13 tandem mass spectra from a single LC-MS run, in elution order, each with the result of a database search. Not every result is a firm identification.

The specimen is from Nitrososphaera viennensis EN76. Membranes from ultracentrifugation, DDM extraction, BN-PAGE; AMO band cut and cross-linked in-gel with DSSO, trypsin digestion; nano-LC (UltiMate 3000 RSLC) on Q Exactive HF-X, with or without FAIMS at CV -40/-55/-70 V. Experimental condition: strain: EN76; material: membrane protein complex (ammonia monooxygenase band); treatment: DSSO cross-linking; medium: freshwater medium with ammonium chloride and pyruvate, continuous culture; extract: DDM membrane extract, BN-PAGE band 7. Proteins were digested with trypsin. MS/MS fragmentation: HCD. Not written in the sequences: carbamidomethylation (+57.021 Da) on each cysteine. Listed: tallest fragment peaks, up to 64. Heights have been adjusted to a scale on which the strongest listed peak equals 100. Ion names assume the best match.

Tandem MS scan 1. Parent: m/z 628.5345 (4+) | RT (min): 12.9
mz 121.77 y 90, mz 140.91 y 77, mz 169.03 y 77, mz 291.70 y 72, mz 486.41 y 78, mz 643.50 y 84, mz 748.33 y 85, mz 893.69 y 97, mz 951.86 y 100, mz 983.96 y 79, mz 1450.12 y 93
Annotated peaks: no assignments
Candidates, best first: unidentified
Measured neutral mass: 2510.109 Da

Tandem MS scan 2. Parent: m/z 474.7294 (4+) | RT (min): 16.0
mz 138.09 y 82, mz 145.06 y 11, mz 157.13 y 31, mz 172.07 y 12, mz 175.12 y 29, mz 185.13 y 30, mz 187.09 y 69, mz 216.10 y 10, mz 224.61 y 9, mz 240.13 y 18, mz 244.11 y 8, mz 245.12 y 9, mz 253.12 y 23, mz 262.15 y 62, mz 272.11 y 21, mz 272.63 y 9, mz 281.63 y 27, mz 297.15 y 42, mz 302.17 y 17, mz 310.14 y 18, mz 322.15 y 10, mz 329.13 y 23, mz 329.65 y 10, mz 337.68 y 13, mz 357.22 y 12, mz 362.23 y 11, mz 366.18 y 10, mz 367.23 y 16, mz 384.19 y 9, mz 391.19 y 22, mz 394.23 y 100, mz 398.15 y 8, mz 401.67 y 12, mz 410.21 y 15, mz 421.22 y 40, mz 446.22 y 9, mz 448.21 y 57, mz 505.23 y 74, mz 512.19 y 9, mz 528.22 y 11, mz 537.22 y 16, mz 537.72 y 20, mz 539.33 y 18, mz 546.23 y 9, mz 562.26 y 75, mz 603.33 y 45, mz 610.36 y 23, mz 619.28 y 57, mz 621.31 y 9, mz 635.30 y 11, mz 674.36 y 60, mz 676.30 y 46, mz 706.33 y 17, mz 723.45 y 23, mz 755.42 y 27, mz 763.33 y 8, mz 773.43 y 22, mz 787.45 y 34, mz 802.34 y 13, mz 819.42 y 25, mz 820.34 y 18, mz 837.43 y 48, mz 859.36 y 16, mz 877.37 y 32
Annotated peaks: no assignments
Candidates, best first: no reliable match
Measured neutral mass: 1894.888 Da

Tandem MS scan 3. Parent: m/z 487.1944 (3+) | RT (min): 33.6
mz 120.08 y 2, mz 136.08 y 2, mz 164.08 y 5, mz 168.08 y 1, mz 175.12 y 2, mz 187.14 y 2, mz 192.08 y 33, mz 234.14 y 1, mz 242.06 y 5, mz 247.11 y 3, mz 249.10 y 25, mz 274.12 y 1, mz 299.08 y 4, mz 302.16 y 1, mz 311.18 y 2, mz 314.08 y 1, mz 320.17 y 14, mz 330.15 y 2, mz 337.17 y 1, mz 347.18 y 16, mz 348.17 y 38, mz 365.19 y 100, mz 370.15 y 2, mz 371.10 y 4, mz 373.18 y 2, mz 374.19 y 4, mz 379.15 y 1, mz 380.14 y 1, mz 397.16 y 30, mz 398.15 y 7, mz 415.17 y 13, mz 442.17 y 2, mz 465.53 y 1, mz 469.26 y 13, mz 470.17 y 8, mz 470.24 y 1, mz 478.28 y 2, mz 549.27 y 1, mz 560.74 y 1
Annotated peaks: no assignments
Candidates, best first: no confident match
Measured neutral mass: 1458.561 Da

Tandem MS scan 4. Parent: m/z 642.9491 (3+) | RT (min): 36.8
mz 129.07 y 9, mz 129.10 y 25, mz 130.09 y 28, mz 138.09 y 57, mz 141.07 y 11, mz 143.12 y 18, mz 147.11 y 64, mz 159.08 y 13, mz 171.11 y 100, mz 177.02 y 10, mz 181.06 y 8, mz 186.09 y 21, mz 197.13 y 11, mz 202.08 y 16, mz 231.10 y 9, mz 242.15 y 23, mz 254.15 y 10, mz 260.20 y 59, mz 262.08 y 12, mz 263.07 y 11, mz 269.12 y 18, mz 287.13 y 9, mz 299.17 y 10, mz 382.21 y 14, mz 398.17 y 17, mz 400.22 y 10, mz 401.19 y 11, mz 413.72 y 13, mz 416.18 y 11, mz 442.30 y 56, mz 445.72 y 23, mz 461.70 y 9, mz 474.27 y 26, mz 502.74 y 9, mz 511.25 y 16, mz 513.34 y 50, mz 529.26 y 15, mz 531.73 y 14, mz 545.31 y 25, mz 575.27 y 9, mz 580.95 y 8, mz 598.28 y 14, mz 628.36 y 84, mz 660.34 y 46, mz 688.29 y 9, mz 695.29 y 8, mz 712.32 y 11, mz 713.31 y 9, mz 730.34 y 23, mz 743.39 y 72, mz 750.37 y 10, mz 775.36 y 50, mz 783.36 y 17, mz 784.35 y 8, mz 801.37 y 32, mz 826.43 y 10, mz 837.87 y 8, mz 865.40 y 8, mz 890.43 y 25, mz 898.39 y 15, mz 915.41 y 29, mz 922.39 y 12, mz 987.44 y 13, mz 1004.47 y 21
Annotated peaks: no assignments
Candidates, best first: unidentified
Measured neutral mass: 1925.825 Da

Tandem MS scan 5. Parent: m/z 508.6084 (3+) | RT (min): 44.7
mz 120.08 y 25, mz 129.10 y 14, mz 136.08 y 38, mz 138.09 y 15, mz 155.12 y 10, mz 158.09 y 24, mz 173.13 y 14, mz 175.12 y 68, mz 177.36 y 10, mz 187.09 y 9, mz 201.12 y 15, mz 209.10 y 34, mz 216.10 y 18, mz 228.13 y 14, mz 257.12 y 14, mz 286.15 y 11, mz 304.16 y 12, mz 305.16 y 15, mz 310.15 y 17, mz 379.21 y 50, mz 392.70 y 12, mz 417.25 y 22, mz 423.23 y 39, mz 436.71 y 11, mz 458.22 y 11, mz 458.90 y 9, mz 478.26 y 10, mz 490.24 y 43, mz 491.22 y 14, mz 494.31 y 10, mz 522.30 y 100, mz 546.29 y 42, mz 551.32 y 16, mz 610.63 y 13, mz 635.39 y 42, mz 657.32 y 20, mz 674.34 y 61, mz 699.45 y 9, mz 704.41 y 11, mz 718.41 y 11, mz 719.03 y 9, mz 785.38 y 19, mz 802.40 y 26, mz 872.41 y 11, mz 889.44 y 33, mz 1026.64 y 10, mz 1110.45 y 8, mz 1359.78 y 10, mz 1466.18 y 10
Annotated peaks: 175.12 y1 +R, 304.16 y2 +E, 417.25 y3 +L, 546.29 y4 +E, 674.34 y5 +Q, 802.40 y6 +Q, 889.44 y7 +S, 209.10 b2 +HA, 310.15 b3 +T, 423.23 b4 +L, 522.30 b5 +V, 635.39 b6 +L, 158.09 y1-NH3, 286.15 y2-H2O, 657.32 y5-NH3, 785.38 y6-NH3, 392.70 y6-H2O 2+, 872.41 y7-NH3, 436.71 y7-NH3 2+, 704.41 b7-H2O, 494.31 a5, 173.13 int(LS-CO), 201.12 int(LS), 216.10 int(SQ), 257.12 int(QQ)
Candidates, best first:
- HATLVLSQQELER - confident, 99%
Chemical formula: C65H110N20O22 | Calculated monoisotopic mass: 1522.8104 Da | Measured neutral mass: 1522.803 Da

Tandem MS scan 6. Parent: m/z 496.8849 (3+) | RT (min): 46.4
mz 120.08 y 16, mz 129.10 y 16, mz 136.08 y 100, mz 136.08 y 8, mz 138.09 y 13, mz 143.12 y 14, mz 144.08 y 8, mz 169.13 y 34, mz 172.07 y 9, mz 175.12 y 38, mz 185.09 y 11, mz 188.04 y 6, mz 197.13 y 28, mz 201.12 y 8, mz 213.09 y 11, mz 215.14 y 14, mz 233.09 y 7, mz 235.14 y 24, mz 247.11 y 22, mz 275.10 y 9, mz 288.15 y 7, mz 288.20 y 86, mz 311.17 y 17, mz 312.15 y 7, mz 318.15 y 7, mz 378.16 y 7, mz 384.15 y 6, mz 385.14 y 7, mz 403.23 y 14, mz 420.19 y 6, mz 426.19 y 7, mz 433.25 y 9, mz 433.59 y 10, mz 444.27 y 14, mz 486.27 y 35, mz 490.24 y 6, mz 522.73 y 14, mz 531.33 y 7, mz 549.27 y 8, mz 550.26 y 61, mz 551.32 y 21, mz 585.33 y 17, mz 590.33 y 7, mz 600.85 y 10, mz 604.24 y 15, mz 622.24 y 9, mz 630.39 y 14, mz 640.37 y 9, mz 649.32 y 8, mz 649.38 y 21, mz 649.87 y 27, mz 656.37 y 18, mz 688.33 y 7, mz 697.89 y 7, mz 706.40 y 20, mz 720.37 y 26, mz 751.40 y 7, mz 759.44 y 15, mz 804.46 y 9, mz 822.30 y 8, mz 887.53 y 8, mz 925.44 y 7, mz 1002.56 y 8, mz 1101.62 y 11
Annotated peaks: 175.12 y1 +R, 288.20 y2 +I, 403.23 y3 +D, 550.26 y4 +M[Oxidation], 720.37 y6 +AV, 172.07 b2 +NG, 622.24 b6, 486.27 y4-CH4SO, 585.33 y5-CH4SO, 656.37 y6-CH4SO, 384.15 b4-H2O, 604.24 b6-H2O, 822.30 b8-H2O, 144.08 a2, 318.15 int(M[Oxidation]AV), 136.08 Y immonium
Candidates, best first:
- NGTEYGM[Oxidation]AVM[Oxidation]DIR - probable, 95%
Chemical formula: C60H97N17O23S2 | Calculated monoisotopic mass: 1487.6385 Da | Measured neutral mass: 1487.633 Da

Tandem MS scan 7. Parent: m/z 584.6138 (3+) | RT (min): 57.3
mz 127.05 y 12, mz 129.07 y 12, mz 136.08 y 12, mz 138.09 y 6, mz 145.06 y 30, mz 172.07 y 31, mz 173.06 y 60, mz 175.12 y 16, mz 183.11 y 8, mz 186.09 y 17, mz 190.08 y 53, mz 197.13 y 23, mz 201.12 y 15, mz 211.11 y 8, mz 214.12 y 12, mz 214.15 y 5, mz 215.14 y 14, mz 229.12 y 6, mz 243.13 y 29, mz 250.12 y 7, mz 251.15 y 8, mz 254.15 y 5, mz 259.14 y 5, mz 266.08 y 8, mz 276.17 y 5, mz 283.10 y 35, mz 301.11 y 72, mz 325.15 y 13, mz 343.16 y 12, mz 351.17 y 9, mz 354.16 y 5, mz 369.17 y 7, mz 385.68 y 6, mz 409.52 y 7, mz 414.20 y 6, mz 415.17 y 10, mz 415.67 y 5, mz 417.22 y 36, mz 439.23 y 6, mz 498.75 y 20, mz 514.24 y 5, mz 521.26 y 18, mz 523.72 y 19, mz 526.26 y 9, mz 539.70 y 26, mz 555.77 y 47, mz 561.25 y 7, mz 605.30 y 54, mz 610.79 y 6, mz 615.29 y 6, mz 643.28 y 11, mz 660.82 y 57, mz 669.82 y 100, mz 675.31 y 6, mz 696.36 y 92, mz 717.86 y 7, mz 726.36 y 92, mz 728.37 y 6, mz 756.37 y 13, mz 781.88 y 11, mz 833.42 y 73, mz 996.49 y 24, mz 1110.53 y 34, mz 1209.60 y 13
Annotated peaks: 175.12 y1 +R, 276.17 y2 +T, 439.23 y3 +Y, 526.26 y4 +S, 696.36 y6 +LG, 833.42 y7 +H, 417.22 y7 2+, 996.49 y8 +Y, 498.75 y8 2+, 1110.53 y9 +N, 555.77 y9 2+, 1209.60 y10 +V, 605.30 y10 2+, 669.82 y11 2+ +E, 726.36 y12 2+ +I, 173.06 b2 +DG, 301.11 b3 +Q, 414.20 b4 +I, 259.14 y2-NH3, 660.82 y11-H2O 2+, 717.86 y12-NH3 2+, 781.88 y13-NH3 2+, 283.10 b3-H2O, 145.06 a2, 186.09 int(GQ), 201.12 int(EV-CO), 211.11 int(EV-H2O), 214.12 int(VN), 215.14 int(IE-CO), 229.12 int(EV), 243.13 int(IE), 251.15 int(HL), 325.15 int(EVN-H2O), 343.16 int(EVN), 415.17 int(NYH), 514.24 int(VNYH), 136.08 Y immonium
Candidates, best first:
- DGQIEVNYHLGSYTR - confident, 99%
Chemical formula: C76H114N22O26 | Calculated monoisotopic mass: 1750.8275 Da | Measured neutral mass: 1750.820 Da

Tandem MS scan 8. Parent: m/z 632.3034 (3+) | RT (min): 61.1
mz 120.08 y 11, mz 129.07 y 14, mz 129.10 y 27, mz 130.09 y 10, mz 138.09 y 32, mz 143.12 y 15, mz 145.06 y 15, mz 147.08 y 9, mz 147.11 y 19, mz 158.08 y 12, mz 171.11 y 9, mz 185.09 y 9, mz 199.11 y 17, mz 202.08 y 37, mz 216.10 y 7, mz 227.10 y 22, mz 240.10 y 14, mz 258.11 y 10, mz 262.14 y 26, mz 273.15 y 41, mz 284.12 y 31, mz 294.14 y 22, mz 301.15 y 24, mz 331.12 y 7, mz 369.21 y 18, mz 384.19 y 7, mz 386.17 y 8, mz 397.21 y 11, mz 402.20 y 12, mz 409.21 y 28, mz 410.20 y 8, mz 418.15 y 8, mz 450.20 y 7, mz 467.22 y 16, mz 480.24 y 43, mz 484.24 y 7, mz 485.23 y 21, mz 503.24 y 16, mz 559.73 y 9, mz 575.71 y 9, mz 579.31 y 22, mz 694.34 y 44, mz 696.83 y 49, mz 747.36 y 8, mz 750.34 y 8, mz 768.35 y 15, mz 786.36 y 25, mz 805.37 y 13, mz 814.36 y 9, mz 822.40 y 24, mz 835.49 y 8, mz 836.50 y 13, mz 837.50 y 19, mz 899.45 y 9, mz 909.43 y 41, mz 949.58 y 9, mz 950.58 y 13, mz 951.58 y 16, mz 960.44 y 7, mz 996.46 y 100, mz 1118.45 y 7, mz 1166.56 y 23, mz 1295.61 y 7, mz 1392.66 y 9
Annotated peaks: 147.11 y1 +K, 262.14 y2 +D, 409.21 y3 +F, 480.24 y4 +A, 579.31 y5 +V, 694.34 y6 +D, 822.40 y7 +Q, 909.43 y8 +S, 996.46 y9 +S, 1166.56 y11 +GI, 1295.61 y12 +E, 1392.66 y13 +P, 696.83 y13 2+, 747.36 y14 2+ +T, 145.06 b2 +SG, 202.08 b3 +G, 301.15 b4 +V, 402.20 b5 +T, 503.24 b6 +T, 786.36 b9 +PEG, 899.45 b10 +I, 129.10 y1-H2O, 130.09 y1-NH3, 805.37 y7-NH3, 384.19 b5-H2O, 485.23 b6-H2O, 768.35 b9-H2O, 273.15 a4, 143.12 int(GI-CO), 171.11 int(GI), 199.11 int(TP), 216.10 int(SQ), 227.10 int(PE), 284.12 int(PEG), 331.12 int(SQD), 397.21 int(PEGI), 418.15 int(SSQD), 484.24 int(PEGIS), 120.08 F immonium
Candidates, best first:
- SGGVTTPEGISSQDVAFDK - confident, 99%
Chemical formula: C80H127N21O32 | Calculated monoisotopic mass: 1893.8956 Da | Measured neutral mass: 1893.888 Da

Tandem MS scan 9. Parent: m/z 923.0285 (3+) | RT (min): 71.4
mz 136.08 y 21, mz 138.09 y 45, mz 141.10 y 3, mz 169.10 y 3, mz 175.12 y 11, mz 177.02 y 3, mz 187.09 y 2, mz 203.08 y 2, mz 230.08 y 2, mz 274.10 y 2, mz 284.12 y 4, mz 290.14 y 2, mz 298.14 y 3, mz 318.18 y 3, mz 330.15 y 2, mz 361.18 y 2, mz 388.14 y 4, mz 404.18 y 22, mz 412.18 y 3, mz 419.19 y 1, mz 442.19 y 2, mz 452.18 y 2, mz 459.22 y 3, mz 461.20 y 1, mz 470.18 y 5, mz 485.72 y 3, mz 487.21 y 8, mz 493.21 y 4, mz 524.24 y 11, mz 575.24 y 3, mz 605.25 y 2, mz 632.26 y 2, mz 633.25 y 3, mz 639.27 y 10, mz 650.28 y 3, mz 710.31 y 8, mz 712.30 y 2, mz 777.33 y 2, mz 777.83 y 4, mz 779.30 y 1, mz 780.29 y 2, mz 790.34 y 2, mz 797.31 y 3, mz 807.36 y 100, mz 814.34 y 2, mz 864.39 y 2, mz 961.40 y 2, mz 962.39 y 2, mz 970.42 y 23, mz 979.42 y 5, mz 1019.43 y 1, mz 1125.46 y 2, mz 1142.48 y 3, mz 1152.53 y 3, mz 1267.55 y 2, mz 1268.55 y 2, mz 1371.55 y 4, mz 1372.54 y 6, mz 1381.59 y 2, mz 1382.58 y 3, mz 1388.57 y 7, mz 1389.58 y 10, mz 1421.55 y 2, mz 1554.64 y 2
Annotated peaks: no assignments
Candidates, best first: unknown
Measured neutral mass: 2766.064 Da

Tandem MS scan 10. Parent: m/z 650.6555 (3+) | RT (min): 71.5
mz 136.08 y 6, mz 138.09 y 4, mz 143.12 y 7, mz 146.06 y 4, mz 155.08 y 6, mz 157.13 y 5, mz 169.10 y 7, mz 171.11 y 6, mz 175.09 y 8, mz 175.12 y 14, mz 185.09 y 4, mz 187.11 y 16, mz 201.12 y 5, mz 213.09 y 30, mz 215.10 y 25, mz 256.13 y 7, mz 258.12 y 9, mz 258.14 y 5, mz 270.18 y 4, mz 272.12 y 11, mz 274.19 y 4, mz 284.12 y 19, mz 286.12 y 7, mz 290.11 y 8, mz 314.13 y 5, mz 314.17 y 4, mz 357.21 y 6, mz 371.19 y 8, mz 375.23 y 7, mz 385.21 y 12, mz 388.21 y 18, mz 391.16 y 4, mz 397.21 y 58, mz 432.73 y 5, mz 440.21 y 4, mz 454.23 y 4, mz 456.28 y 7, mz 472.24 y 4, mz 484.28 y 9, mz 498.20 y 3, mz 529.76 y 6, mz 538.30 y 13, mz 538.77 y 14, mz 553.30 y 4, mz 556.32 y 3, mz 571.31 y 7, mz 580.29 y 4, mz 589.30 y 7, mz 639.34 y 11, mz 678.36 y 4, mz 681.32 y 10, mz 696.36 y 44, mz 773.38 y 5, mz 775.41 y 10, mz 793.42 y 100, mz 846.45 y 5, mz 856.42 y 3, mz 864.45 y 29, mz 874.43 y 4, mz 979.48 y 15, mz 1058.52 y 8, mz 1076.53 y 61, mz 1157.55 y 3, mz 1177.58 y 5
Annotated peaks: no assignments
Candidates, best first: none found
Measured neutral mass: 1948.945 Da

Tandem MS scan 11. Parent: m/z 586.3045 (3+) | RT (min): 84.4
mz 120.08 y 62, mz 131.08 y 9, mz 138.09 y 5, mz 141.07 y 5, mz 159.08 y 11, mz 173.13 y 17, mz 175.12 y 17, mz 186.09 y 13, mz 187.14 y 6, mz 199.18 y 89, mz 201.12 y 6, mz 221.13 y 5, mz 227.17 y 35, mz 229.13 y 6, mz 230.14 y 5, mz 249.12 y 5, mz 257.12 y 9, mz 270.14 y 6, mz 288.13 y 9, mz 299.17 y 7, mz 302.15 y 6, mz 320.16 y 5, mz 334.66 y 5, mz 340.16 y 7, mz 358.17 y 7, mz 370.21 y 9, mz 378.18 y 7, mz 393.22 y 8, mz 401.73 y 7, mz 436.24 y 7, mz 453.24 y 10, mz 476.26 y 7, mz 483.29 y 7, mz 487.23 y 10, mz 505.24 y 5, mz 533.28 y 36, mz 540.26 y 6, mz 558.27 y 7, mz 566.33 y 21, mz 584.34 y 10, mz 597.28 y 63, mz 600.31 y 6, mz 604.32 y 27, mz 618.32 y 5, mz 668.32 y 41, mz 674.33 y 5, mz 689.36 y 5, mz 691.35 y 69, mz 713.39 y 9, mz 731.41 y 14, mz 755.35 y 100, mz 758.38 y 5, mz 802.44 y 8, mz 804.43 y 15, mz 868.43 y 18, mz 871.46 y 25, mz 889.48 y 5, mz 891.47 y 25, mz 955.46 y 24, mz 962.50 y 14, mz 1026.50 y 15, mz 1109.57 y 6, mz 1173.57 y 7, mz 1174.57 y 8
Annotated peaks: 175.12 y1 +R, 393.22 y3 +FA, 540.26 y4 +M[Oxidation], 597.28 y5 +G, 668.32 y6 +A, 334.66 y6 2+, 755.35 y7 +S, 378.18 y7 2+, 868.43 y8 +L, 955.46 y9 +S, 1026.50 y10 +A, 1173.57 y11 +F, 227.17 b2 +IL, 483.29 b6, 584.34 b7 +T, 731.41 b8 +F, 802.44 b9 +A, 889.48 b10 +S, 229.13 y2-NH3, 476.26 y4-CH4SO, 533.28 y5-CH4SO, 604.32 y6-CH4SO, 691.35 y7-CH4SO, 804.43 y8-CH4SO, 891.47 y9-CH4SO, 962.50 y10-CH4SO, 505.24 y10-NH3 2+, 1109.57 y11-CH4SO, 566.33 b7-H2O, 713.39 b8-H2O, 871.46 b10-H2O, 199.18 a2, 131.08 int(AS-CO), 141.07 int(AS-H2O), 159.08 int(AS), 173.13 int(SL-CO), 186.09 int(GGA), 201.12 int(SL), 221.13 int(TF-CO), 249.12 int(TF), 257.12 int(GGAA), 299.17 int(LGGA), 302.15 int(ATF-H2O), 320.16 int(ATF), 120.08 F immonium, 1174.57 y11 iso1
Candidates, best first:
- ILGGAATFASLSAGM[Oxidation]FAR - confident, 99%
Chemical formula: C78H125N21O23S | Calculated monoisotopic mass: 1755.8978 Da | Measured neutral mass: 1755.892 Da

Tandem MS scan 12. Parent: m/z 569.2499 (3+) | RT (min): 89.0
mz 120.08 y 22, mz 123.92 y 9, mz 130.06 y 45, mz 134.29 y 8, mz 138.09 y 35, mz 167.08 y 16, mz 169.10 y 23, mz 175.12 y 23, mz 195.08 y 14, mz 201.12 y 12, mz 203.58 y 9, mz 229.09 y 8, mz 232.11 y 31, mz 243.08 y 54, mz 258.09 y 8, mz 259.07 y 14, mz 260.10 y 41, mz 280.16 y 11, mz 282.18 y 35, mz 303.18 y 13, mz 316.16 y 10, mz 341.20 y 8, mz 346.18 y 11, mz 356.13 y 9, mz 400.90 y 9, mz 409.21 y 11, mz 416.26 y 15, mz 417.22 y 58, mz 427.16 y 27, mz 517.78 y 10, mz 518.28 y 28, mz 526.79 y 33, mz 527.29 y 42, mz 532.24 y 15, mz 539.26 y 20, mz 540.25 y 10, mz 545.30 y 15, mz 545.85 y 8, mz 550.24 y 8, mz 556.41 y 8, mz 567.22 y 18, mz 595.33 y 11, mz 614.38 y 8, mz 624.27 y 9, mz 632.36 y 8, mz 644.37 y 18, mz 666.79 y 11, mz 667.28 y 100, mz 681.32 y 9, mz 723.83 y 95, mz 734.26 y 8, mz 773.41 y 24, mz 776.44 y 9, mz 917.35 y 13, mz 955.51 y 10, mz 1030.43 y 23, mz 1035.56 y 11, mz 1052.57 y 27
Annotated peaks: no assignments
Candidates, best first: none found
Measured neutral mass: 1704.728 Da

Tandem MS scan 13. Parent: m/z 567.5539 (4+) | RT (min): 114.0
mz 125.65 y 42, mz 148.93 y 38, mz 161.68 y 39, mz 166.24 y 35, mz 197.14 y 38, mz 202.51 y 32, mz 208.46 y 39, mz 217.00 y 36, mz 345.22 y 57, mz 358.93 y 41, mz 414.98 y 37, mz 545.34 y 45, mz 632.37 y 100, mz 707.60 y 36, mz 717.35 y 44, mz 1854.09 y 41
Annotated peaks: 345.22 y3 +LGR, 545.34 y5 +SI, 632.37 y6 +S, 717.35 b12-H2O 2+
Candidates, best first:
- QFLTEIYRDDVAALSSILGR - possible, 60%
Measured neutral mass: 2266.186 Da